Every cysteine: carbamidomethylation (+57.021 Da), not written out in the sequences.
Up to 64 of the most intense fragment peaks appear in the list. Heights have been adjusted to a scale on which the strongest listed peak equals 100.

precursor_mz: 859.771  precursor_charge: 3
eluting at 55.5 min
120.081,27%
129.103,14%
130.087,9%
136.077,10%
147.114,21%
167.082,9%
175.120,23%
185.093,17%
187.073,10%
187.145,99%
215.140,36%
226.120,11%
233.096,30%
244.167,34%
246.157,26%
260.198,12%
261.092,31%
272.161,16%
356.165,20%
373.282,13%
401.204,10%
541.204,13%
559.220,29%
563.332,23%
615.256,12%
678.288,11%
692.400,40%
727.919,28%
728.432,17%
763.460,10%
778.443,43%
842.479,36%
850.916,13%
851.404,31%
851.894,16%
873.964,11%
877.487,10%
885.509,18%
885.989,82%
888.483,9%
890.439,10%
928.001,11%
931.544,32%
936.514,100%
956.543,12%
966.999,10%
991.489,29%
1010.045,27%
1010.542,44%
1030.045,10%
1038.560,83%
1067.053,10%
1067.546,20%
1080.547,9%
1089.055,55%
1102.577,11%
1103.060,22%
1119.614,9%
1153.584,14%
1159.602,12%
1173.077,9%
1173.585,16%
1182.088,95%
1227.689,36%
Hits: {"(ac)-LGECGFTSQTARPQAPATVGLAFR": "99%"}
Elemental formula: C112H177N33O35S | Protein match: Elongin-B (ELOB, Q15370) | Position in protein: 57-80 | Protein's organism: Homo sapiens | Neutral mass: 2576.291 Da
Ion assignments:
120.081 immonium F
175.120 y1
187.073 internal GE
226.120 internal PQ
272.161 internal ATV
559.220 b5
563.332 y5
692.400 y13²⁺
727.919 y14²⁺
778.443 y15²⁺
842.479 y16²⁺
885.989 y17²⁺
928.001 y18-NH3²⁺
931.544 y9
936.514 y18²⁺
1010.045 y19²⁺
1010.542 y19²⁺ 13C
1030.045 y20-NH3²⁺
1038.560 y20²⁺
1227.689 y12

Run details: Organism(s): Homo sapiens. Fragmentation by HCD.